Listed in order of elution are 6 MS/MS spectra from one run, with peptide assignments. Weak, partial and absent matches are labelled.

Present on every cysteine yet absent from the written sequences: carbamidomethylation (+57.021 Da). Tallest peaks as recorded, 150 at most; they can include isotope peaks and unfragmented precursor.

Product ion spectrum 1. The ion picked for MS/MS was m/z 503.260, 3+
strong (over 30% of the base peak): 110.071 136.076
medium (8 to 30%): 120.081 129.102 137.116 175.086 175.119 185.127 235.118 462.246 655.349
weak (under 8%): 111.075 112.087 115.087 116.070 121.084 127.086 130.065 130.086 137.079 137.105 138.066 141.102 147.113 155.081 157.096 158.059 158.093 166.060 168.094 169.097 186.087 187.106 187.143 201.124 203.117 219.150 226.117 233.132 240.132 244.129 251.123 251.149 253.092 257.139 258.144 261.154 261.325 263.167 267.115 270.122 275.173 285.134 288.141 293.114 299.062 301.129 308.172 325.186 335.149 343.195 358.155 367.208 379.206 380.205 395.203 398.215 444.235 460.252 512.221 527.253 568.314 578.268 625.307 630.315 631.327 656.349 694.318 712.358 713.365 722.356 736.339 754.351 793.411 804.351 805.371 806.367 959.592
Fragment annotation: 147.11 is y1, 261.15 is y2, 398.22 is y3, 568.31 is y5, 655.35 is y6, 235.12 is b2, 462.25 is b5, 625.31 is b6, 754.35 is b7, 129.10 is y1-H2O, 130.09 is y1-NH3, 244.13 is y2-NH3, 380.21 is y3-H2O, 288.14 is b3-H2O, 444.24 is b5-H2O, 736.34 is b7-H2O, 141.10 is int PA-CO, 157.10 is int GV, 169.10 is int PA, 187.11 is int VS, 226.12 is int PAG, 240.13 is int SGL-H2O, 251.15 is int LH, 258.14 is int SGL, 293.11 is int YQ(+0.98), 308.17 is int GLH, 325.19 is int PAGV, 395.20 is int SGLH, 110.07 is H immonium, 136.08 is Y immonium, 111.08 is H immonium M+1, 137.08 is Y immonium M+1, 656.35 is y6 M+1
Best match: HPAGVYQ(+0.98)VSGLHNK, 0.99
Cleavages seen: 9 of 13
Protein: Tensin-1 (TNS1, Q9HBL0)
Residues: 1353-1366
Organism: Homo sapiens

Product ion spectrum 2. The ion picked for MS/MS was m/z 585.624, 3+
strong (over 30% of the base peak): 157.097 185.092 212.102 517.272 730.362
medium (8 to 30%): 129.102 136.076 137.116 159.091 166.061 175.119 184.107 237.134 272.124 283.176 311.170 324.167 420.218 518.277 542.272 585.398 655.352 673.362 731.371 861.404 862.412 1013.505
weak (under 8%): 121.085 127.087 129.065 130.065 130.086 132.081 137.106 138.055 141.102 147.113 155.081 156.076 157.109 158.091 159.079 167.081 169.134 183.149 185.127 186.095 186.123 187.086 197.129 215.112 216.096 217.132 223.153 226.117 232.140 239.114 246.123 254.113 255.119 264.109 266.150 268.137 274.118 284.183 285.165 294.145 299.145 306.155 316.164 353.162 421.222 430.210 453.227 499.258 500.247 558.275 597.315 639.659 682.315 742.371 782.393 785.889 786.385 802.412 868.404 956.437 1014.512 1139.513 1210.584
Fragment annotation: 175.12 is y1, 232.14 is y2, 420.22 is y4, 517.27 is y5, 673.36 is y7, 1013.51 is y10, 785.89 is y14++, 185.09 is b2, 272.12 is b3, 1139.51 is b10, 157.11 is y1-H2O, 158.09 is y1-NH3, 215.11 is y2-NH3, 316.16 is y3-NH3, 499.26 is y5-H2O, 500.25 is y5-NH3, 655.35 is y7-H2O, 167.08 is b2-H2O, 254.11 is b3-H2O, 157.10 is a2, 169.13 is int VP-CO, 184.11 is int PN-CO, 197.13 is int VP, 212.10 is int PN, 246.12 is int SW-CO, 274.12 is int SW, 285.17 is int QR, 558.28 is int SWQR, 159.09 is W immonium, 186.10 is b2 M+1, 255.12 is b3-H2O M+1, 421.22 is y4 M+1, 518.28 is y5 M+1, 786.39 is y14++ M+1, 1014.51 is y10 M+1
Best match: SPSWQRPNQ(+0.98)GVPSTGR, 0.75 / SPSWQRPN(+0.98)QGVPSTGR, 0.15 / SPSWQ(+0.98)RPNQGVPSTGR, 0.05
Too few site-determining ions to place the modification firmly.
Protein: PDZ and LIM domain protein 5 (PDLIM5, Q96HC4)
Residues: 360-375
Organism: Homo sapiens

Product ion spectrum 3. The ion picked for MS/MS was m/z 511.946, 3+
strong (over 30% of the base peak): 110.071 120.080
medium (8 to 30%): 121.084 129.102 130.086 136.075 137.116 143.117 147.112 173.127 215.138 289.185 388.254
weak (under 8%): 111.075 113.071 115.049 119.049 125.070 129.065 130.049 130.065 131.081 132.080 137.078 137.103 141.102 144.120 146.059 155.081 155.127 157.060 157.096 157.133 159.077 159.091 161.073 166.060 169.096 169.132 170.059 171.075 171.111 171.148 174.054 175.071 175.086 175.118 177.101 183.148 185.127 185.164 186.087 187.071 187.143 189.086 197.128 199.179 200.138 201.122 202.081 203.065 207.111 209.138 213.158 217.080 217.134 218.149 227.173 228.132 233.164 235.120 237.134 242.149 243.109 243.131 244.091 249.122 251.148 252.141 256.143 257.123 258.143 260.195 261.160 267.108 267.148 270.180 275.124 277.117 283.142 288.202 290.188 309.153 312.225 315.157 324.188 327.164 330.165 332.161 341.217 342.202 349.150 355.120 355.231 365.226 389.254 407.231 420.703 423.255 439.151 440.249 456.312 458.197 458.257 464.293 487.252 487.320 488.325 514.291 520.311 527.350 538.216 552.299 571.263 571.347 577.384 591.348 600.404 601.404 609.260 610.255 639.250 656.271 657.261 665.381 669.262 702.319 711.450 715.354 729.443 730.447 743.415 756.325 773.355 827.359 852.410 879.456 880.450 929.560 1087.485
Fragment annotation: 147.11 is y1, 218.15 is y2, 289.19 is y3, 388.25 is y4, 487.32 is y5, 600.40 is y6, 729.44 is y7, 365.23 is y7++, 929.56 is y9, 129.07 is b2, 257.12 is b3, 458.20 is b5, 129.10 is y1-H2O, 130.09 is y1-NH3, 200.14 is y2-H2O, 201.12 is y2-NH3, 242.15 is int VAA, 270.18 is int VVA, 312.23 is int LVV, 324.19 is int ELV-H2O, 330.17 is int SLE, 341.22 is int VVAA, 342.20 is int ELV, 349.15 is int NSF, 120.08 is F immonium, 121.08 is F immonium M+1, 290.19 is y3 M+1, 389.25 is y4 M+1, 488.33 is y5 M+1, 601.40 is y6 M+1, 730.45 is y7 M+1
Best match: AGQNSFSLELVVAAK, 0.99
Cleavages seen: 11 of 14
Protein: Palladin (PALLD, Q8WX93)
Residues: 1214-1228
Organism: Homo sapiens

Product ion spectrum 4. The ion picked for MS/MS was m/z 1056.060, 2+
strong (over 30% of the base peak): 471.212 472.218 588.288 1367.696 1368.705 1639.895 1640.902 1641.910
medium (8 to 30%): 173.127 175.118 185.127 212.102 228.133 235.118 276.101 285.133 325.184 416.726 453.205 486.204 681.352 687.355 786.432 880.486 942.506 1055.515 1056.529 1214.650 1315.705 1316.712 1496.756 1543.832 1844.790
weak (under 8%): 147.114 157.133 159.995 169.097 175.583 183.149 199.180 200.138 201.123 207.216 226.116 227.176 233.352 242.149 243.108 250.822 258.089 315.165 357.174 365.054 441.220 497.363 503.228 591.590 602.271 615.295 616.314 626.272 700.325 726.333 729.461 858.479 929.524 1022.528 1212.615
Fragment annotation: 175.12 is y1, 729.46 is y6, 1315.71 is y12, 1639.90 is y15, 471.21 is b3, 453.21 is b3-H2O, 325.18 is int PNI, 357.17 is int ENL, 472.22 is b3 M+1, 1316.71 is y12 M+1, 1640.90 is y15 M+1, 1641.91 is y15 M+2
Best match: WFHPNITGVEAENLLLTR selected as M+1, 0.90
Cleavages seen: 4 of 17
Protein: Tyrosine-protein phosphatase non-receptor type 11 (PTPN11, Q06124)
Residues: 6-23
Organism: Homo sapiens

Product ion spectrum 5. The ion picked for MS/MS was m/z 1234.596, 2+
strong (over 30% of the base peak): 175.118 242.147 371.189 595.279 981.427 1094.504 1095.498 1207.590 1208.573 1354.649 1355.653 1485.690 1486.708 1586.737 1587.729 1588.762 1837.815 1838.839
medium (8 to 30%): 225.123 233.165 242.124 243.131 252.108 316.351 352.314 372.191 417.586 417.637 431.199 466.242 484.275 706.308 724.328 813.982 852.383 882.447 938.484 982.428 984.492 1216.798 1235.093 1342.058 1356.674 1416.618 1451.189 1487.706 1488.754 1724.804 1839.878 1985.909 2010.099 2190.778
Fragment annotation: 175.12 is y1, 466.24 is y3, 595.28 is y4, 724.33 is y5, 852.38 is y6, 981.43 is y7, 1094.50 is y8, 1207.59 is y9, 1354.65 is y10, 1485.69 is y11, 1586.74 is y12, 1837.82 is y14, 242.15 is b2, 371.19 is b3, 484.28 is b4, 882.45 is b7, 706.31 is y5-H2O, 225.12 is b2-NH3, 1356.67 is b11-H2O, 1985.91 is b16-NH3, 243.13 is int Q(+0.98)L, 252.11 is int NH, 372.19 is b3 M+1, 982.43 is y7 M+1, 1095.50 is y8 M+1, 1355.65 is y10 M+1, 1587.73 is y12 M+1
Best match: LQQ(+0.98)LFNHTMFILEQEEYQR, 0.95
Cleavages seen: 15 of 18

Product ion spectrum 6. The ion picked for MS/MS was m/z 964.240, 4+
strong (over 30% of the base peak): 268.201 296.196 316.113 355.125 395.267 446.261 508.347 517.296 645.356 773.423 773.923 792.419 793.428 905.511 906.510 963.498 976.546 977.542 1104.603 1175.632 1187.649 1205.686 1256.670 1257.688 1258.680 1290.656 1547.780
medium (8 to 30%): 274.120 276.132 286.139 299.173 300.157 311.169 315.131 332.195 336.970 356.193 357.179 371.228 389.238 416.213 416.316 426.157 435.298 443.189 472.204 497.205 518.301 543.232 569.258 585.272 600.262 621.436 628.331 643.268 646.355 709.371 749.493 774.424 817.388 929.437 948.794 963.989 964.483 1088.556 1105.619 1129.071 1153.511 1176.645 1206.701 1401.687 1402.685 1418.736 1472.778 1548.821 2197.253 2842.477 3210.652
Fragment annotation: 389.24 is y3, 446.26 is y4, 517.30 is y5, 645.36 is y6, 792.42 is y7, 905.51 is y8, 976.55 is y9, 1104.60 is y10, 1175.63 is y11, 1290.66 is y12, 1418.74 is y13, 1547.78 is y14, 371.23 is y3-H2O, 628.33 is y6-NH3, 1401.69 is y13-NH3, 286.14 is int GID, 299.17 is int AQV, 300.16 is int GEL, 315.13 is int QDA, 316.11 is int DEA, 332.20 is int ALF, 357.18 is int QVE, 443.19 is int QDAQ, 472.20 is int VEQD, 569.26 is int PDAGID, 518.30 is y5 M+1, 646.36 is y6 M+1, 793.43 is y7 M+1, 906.51 is y8 M+1, 977.54 is y9 M+1, 1176.65 is y11 M+1, 1402.69 is y13-NH3 M+1
Best match: (+42.01)-M(+15.99)LVVLLQANRDPDAGIDEAQVEQDAQALFQAGELK, 0.90
Cleavages seen: 12 of 34
Protein: Annexin A5 (ANXA5, P08758)
Residues: 152-186
Organism: Homo sapiens

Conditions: The sample material stems from Homo sapiens. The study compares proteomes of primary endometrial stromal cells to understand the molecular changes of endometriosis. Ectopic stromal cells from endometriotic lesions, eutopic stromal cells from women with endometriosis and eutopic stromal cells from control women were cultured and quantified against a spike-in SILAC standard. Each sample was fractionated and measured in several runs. Primary stromal cell lysates mixed with a heavy SILAC spike-in standard, digested, fractionated into about 6 fractions and analysed by LC-MS/MS on a Q Exactive Orbitrap. Sample conditions: material: eutopic endometrial stromal cells; clinical group: control (no endometriosis); method: SILAC spike-in standard, Q Exactive LC-MS/MS. The proteins underwent trypsin digestion. The method of fragmentation was HCD.